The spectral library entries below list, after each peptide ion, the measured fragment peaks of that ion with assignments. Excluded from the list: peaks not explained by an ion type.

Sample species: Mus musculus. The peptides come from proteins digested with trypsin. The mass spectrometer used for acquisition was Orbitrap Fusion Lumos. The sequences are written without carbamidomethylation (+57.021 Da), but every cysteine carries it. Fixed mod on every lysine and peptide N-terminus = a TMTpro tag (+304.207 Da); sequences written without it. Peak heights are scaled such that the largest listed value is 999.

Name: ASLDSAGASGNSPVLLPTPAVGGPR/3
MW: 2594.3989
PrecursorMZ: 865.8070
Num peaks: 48
145.060 26 int SG
155.081 25 int GP
159.076 27 int SA
169.097 44 int PA
169.133 161 int PV-28
171.112 79 int AV
175.119 27 y1
185.092 41 int SP
197.128 113 int PV
199.108 36 int PT
201.123 58 int SL
202.082 46 int NS
213.160 26 int VL
216.098 31 int SAG
259.104 42 int SGN
268.165 54 int PAV
284.160 57 int SPV
305.214 136 tag ion
310.212 87 int PVL
327.190 33 y7^2
329.192 36 y3
369.189 54 y4-17
386.214 70 y4
423.295 32 int PVLL
463.284 48 b2
466.264 39 int PTPAV
548.372 46 a3
576.368 118 b3
653.373 147 y7
691.394 263 b4
729.409 149 y15-17^2
754.420 34 y8
760.416 62 b5-18
778.424 94 b5
821.464 37 a6
831.451 86 b6-18
833.465 44 y9-18
849.463 166 b6
851.472 999 y9
906.485 195 b7
949.523 58 a8
964.555 237 y10
977.521 196 b8
1046.542 49 b9-18
1077.639 211 y11
1235.615 52 b11
1273.760 295 y13
1360.795 46 y14
ID confidence: very high

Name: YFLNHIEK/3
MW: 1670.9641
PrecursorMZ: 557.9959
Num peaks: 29
110.071 864 immonium H
120.081 166 immonium F
136.076 185 immonium Y
223.155 78 int HI-28
224.114 41 int NH-28
228.134 23 int LN
251.150 46 int HI
252.109 58 int NH
305.214 230 tag ion
365.193 37 int LNH
415.756 54 y4^2
440.283 83 a1
451.320 573 y1
468.278 390 b1
562.352 135 y2-18
580.362 703 y2
587.351 87 a2
615.346 533 b2
693.446 333 y3
700.435 67 a3
728.430 391 b3
814.478 125 a4
830.505 51 y4
842.472 999 b4
944.546 29 y5
951.536 46 a5
962.505 134 b5-17
979.531 195 b5
1221.656 27 b7
ID confidence: very high